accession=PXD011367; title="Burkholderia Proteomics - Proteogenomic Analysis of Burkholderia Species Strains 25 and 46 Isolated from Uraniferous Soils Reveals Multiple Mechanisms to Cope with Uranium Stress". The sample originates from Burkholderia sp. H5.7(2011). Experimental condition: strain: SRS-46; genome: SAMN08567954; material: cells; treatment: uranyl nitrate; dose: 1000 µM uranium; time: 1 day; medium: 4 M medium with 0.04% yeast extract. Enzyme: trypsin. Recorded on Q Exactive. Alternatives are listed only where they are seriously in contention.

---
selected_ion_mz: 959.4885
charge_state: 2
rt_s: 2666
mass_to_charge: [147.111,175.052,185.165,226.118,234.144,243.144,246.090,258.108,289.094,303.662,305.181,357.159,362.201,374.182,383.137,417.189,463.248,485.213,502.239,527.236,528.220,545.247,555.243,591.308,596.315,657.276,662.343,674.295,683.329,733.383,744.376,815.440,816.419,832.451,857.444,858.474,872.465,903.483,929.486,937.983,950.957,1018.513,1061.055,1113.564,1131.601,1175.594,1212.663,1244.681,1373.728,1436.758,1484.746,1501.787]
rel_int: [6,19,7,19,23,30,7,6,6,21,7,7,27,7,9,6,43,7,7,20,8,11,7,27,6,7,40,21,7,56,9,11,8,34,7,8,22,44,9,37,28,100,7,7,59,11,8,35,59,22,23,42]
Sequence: (carb)-MNKQELIDAVAAQTGASK, probability 70%; MNK(carb)QELIDAVAAQTGASK, probability 20%
Same sequence; the site is what is uncertain.
Neutral mass: 1916.962 Da
Identified fragments under the best match:
147.111  y(1)
175.052  b(1)
234.144  y(2)
243.144  NK internal
258.108  QE internal
289.094  b(2)
305.181  y(3)
362.201  y(4)
417.189  b(3)
463.248  y(5)
527.236  b(4)-H2O
528.220  b(4)-NH3
545.247  b(4)
591.308  y(6)
657.276  b(5)-NH3
662.343  y(7)
674.295  b(5)
733.383  y(8)
815.440  y(16)(2+)
832.451  y(9)
872.465  y(17)(2+)
903.483  y(10)
950.957  parent-NH3(2+)
1018.513  y(11)
1131.601  y(12)
1244.681  y(13)
1373.728  y(14)
1484.746  y(15)-NH3
1501.787  y(15)